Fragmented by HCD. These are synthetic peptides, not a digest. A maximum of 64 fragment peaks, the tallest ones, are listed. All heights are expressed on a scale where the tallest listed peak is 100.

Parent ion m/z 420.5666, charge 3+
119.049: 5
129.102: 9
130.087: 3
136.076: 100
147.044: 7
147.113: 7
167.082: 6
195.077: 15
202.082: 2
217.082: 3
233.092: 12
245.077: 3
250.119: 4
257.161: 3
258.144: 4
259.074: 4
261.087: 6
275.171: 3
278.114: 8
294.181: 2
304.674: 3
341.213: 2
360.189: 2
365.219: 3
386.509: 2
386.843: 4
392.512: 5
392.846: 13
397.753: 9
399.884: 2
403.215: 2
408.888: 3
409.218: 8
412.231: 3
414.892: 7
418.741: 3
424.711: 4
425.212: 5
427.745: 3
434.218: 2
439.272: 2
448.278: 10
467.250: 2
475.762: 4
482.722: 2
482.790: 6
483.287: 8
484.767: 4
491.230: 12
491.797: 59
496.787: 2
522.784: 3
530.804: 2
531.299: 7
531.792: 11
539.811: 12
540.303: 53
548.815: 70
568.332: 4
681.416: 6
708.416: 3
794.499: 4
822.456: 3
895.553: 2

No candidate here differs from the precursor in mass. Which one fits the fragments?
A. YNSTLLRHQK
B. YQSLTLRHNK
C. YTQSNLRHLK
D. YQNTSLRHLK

(A)
The b and y ion matches total 13 for A, 2 for B, 2 for C and 2 for D.

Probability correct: 0.99
Matched peaks: 147.113 y1, 275.171 y2, 412.231 y3, 568.332 y4, 681.416 y5, 341.213 y5++, 794.499 y6, 397.753 y6++, 895.553 y7, 448.278 y7++, 491.797 y8++, 548.815 y9++, 278.114 b2, 129.102 y1-H2O, 130.087 y1-NH3, 257.161 y2-H2O, 258.144 y2-NH3, 439.272 y7-H2O++, 482.790 y8-H2O++, 539.811 y9-H2O++, 540.303 y9-NH3++, 261.087 b2-NH3, 250.119 a2, 414.892 parent-NH3+++, 202.082 int. NS, 136.076 imm Y